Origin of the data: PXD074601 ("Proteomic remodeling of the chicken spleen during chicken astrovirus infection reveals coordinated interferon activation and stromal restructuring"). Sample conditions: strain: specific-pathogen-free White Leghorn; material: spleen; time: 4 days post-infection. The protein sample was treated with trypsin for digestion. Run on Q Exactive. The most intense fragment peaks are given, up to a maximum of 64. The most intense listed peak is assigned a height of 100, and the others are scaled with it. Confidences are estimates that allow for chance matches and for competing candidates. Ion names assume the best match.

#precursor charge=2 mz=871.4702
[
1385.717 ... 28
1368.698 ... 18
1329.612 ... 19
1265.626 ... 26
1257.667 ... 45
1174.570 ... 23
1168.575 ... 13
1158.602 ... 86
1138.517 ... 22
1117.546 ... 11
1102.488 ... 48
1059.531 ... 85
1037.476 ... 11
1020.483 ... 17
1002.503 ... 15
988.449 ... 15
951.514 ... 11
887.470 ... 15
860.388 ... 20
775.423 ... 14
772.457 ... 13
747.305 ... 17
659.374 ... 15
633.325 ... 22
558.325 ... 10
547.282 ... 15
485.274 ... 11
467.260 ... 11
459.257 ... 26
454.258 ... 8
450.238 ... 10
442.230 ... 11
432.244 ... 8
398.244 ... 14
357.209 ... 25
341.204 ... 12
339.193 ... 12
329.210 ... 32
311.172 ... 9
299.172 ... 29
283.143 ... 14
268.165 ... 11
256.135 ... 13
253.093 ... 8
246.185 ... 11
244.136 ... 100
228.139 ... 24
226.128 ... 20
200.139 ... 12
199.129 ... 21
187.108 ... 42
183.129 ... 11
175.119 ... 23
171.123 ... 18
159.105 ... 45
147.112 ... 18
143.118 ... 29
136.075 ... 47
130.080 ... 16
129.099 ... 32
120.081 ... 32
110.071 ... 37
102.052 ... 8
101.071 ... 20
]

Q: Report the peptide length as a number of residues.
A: It contains 17 residues.

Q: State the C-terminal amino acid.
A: That is lysine (K).

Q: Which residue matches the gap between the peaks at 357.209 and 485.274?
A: That is a gap of 128.065, so it matches glutamine (Q) (residue mass 128.059).

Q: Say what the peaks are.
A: 147.112: y1, 459.257: y4, 558.325: y5, 659.374: y6, 772.457: y7, 887.470: y8, 1002.503: y9, 1059.531: y10, 1158.602: y11, 1257.667: y12, 1385.717: y13, 187.108: b2, 357.209: b4, 485.274: b5, 442.230: y4-NH3, 1368.698: y13-NH3, 467.260: b5-H2O, 299.172: int GIQ, 101.071: Q immonium

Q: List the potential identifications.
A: SVGIQVVGDDLTVTNPK
Assignment confidence: 0.99

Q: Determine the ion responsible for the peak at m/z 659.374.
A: At m/z 659.374 the ion is y6, which denotes the last 6 residues (TVTNPK), charge 1+.

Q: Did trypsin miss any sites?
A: Missed cleavages: none.